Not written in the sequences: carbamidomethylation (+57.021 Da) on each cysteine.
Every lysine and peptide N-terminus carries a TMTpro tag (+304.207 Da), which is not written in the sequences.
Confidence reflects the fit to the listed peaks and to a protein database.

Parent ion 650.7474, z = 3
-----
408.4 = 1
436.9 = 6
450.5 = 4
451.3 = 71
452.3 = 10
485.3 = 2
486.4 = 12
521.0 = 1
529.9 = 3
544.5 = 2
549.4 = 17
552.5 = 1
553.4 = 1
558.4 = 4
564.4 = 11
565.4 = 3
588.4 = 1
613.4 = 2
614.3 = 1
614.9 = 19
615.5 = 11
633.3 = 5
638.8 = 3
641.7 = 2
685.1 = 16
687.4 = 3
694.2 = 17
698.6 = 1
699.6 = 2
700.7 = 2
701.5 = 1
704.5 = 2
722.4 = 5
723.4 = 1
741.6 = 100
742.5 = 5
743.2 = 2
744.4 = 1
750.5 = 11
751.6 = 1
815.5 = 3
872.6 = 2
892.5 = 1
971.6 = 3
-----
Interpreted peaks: y1 +K = 451.3, y2 +I = 564.4, y4 +AS = 722.4, b4 = 687.4, b6 +GA = 815.5, b7 +G = 872.6, b7(2+) = 436.9, b8 +V = 971.6, b8(2+) = 486.4, b9(2+) +S = 529.9, b10(2+) +G = 558.4, b11(2+) +L = 614.9, b13(2+) +AS = 694.2, b14(2+) +I = 750.5, y4-H2O = 704.5, b10-H2O(2+) = 549.4, b13-H2O(2+) = 685.1, b14-H2O(2+) = 741.6, y1 M+1 = 452.3, y2 M+1 = 565.4, y4 M+1 = 723.4
Peptide candidates:
1. VAIVGAGVSGLASIK (0.99)
Mods: only the fixed ones | Elemental formula: C76[13C]14H158N18[15N]4O24 | Calculated monoisotopic mass: 1949.2170 Da | Precursor mass error: +1.7 ppm | Matched intensity: 85% | Bonds covered: 9 of 14 | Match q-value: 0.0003 | Protein: Flavin-containing monooxygenase 1 (Fmo1, P36365) | Neutral mass: 1949.220 Da | Residues the ladder does not order: V1-V4, G5-A6, A12-S13

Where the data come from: The sample was prepared from Rattus norvegicus. Sample conditions: strain: Sprague Dawley; material: supraoptic nucleus (neuronal cell bodies); group: treatments mixed within TMT plex: control and 48 h water deprivation; fraction: 12. enzyme=trypsin. Spectra from Orbitrap Fusion Lumos, fragmentation method CID. Fragment m/z values are accurate only to about 0.5.